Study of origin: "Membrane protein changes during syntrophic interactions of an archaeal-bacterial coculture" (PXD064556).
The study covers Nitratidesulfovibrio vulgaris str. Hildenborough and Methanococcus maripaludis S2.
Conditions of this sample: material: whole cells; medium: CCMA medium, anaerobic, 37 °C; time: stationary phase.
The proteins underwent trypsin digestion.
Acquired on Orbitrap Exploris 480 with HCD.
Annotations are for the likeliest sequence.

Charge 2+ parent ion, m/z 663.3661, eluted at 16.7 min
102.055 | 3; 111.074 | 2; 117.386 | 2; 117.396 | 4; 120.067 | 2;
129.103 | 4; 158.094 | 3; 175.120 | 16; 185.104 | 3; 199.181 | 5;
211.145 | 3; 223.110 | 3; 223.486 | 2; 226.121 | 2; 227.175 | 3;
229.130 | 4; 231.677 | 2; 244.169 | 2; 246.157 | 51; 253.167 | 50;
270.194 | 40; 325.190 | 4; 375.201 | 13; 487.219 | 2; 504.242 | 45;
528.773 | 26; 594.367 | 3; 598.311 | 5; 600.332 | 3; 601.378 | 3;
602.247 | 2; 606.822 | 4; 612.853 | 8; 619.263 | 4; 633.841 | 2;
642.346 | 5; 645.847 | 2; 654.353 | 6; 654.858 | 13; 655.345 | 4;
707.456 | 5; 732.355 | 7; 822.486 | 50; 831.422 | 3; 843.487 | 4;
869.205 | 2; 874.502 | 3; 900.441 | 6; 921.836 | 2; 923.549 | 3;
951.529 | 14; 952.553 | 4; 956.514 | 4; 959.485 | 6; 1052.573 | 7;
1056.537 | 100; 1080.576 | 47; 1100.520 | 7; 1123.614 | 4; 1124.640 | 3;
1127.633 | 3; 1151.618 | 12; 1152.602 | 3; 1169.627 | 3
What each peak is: y1 175.120, y2 246.157, y3 375.201, y4 504.242, y5 619.263, y6 732.355, y7 831.422, y9 959.485, y10 1056.537, y10++ 528.773, y11++ 606.822, b2 270.194, b6 594.367, b7 707.456, b8 822.486, b9 951.529, b10 1080.576, b11 1151.618, y1-NH3 158.094, y2-NH3 229.130, y4-NH3 487.219, y5-NH3 602.247, y11-NH3++ 598.311, b2-NH3 253.167, a10 1052.573, a11 1123.614, precursor-H2O++ 654.353, precursor-NH3++ 654.858, internal PGA 226.121, internal PGAV 325.190, imm E 102.055
Possible sequences:
1. LRPGAVLDEEAR	99%
Modified residues: none
Formula: C56H96N18O19
Theoretical neutral mass: 1324.7099 Da
Precursor error: +5.8 ppm
Cleavages seen: 10 of 11
Protein match: Bifunctional protein GlmU (glmU, Q728D5)
Residues: 335-346
Order not shown by the fragments: G4-A5